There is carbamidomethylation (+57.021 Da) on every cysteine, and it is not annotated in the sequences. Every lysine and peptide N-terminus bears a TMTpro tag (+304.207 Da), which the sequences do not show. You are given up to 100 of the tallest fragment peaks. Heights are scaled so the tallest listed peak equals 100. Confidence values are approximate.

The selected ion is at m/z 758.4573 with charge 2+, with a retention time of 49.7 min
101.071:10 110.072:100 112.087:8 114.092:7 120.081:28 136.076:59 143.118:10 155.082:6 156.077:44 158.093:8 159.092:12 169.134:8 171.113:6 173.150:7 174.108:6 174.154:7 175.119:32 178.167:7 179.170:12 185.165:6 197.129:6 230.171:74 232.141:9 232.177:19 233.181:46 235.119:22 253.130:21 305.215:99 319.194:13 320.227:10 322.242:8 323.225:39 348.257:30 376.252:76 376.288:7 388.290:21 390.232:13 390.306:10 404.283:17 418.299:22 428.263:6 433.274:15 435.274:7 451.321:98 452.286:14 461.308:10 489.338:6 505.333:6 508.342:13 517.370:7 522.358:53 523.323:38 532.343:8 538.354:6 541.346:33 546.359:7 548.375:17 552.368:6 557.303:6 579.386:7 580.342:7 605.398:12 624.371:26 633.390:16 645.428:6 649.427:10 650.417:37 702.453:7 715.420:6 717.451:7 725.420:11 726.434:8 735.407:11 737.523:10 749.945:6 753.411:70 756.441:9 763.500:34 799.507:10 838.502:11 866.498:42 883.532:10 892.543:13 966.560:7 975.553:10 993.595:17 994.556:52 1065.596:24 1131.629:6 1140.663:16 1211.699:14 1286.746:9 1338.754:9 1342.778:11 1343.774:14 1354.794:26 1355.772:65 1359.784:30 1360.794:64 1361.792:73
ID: AFTELQAK (very high)
Mods: only the fixed ones
Elemental formula: C57[13C]14H116N12[15N]4O19
Share of listed intensity explained: 39%
Cleavages seen: 7 of 7
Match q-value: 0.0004
Protein match: Prefoldin subunit 1 (PFDN1, O60925)
Position in protein: 12-19
Measured neutral mass: 1514.900 Da
Order taken from the database: none
Identified fragments: [(101.07, "immonium Q"), (120.08, "immonium F"), (305.22, "cleaved tag"), (348.26, "a1"), (376.25, "b1"), (451.32, "y1"), (505.33, "y2-NH3"), (522.36, "y2"), (523.32, "b2"), (624.37, "b3"), (633.39, "y3-NH3"), (650.42, "y3"), (725.42, "a4"), (735.41, "b4-H2O"), (749.95, "precursor-NH3++"), (753.41, "b4"), (763.50, "y4"), (838.50, "a5"), (866.50, "b5"), (892.54, "y5"), (966.56, "a6"), (993.60, "y6"), (994.56, "b6"), (1065.60, "b7"), (1140.66, "y7")]

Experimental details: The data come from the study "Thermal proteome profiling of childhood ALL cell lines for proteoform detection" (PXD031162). Organism(s): Homo sapiens. Sample details: material: cells; health: childhood B cell precursor acute lymphoblastic leukemia; extract: soluble protein after heat treatment; fraction: 55. The protease used was trypsin. Setup: Q Exactive HF, HCD.